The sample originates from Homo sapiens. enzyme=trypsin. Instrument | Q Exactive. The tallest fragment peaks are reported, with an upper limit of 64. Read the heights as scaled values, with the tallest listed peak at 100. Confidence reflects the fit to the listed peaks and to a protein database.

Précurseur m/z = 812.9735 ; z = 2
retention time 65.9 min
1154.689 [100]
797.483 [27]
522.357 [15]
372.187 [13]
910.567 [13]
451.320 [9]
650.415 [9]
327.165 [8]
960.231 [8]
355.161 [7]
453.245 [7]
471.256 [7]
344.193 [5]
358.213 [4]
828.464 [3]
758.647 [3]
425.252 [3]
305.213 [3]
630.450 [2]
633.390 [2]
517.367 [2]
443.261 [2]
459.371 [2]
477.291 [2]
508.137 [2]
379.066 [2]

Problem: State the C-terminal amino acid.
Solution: It is lysine (K).

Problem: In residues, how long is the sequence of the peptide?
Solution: Peptide length = 12 residues.

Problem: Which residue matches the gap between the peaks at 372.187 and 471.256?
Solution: That is a gap of 99.069, so it matches valine (V) (residue mass 99.068).

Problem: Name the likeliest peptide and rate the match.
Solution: QSGVVPFIFQAK(+304.21)
Probability correct: 0.99

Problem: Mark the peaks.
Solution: intact tag 305.21 | a4 344.19 | b4-NH3 355.16 | internal PFI 358.21 | b4 372.19 | a5 443.26 | y1 451.32 | b5-H2O 453.25 | b5 471.26 | y2 522.36 | y3-NH3 633.39 | y3 650.42 | y4 797.48 | b8 828.46 | y5 910.57 | y7 1154.69

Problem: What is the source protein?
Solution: Collagen alpha-3(VI) chain (COL6A3, P12111), residues 965 to 976.